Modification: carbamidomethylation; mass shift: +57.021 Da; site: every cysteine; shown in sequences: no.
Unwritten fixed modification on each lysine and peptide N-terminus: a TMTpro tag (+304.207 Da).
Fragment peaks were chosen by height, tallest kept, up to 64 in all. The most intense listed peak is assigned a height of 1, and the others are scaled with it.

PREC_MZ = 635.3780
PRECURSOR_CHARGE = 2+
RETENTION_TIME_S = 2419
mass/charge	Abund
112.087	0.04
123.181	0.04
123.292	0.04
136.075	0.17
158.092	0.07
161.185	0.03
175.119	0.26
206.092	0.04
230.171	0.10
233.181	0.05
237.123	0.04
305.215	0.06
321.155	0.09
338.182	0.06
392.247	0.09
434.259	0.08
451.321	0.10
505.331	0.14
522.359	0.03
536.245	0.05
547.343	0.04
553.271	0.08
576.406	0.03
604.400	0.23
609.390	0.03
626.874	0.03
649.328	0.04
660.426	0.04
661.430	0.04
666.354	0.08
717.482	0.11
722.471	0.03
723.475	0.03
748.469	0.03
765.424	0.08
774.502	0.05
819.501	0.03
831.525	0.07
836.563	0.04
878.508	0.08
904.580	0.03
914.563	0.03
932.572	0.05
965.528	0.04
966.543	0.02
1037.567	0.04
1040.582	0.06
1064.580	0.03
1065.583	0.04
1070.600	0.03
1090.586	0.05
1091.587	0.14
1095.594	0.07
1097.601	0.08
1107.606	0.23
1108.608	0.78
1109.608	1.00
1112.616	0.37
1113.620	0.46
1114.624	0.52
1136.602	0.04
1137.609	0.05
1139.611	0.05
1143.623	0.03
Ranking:
1) SLVLGGTYR (secure, 99%)
Formula: C51[13C]7H97N13[15N]2O16 | Calculated monoisotopic mass: 1268.7413 Da | Precursor mass error: +0.1 ppm | Share of listed intensity explained: 28% | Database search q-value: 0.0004 | Source protein: F-box/LRR-repeat protein 12 (FBXL12, Q9NXK8) | Measured neutral mass: 1268.741 Da | Order taken from the database: none
Marked peaks: y1 (175.119) | y2 (338.182) | y5 (553.271) | y6 (666.354) | y7 (765.424) | y8 (878.508) | b1 (392.247) | b2 (505.331) | b3 (604.400) | b4 (717.482) | b5 (774.502) | b6 (831.525) | b7 (932.572) | y1-NH3 (158.092) | y2-NH3 (321.155) | y5-NH3 (536.245) | y6-NH3 (649.328) | b7-H2O (914.563) | a3 (576.406) | a7 (904.580) | Imm-R-NH3 (112.087) | Imm-Y (136.075) | tag ion (305.215)

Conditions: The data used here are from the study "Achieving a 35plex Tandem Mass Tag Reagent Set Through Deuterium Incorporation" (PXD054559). The origin of the sample is Homo sapiens. The sample: material: cells. The proteins had been digested by trypsin. For these spectra the fragmentation method was HCD.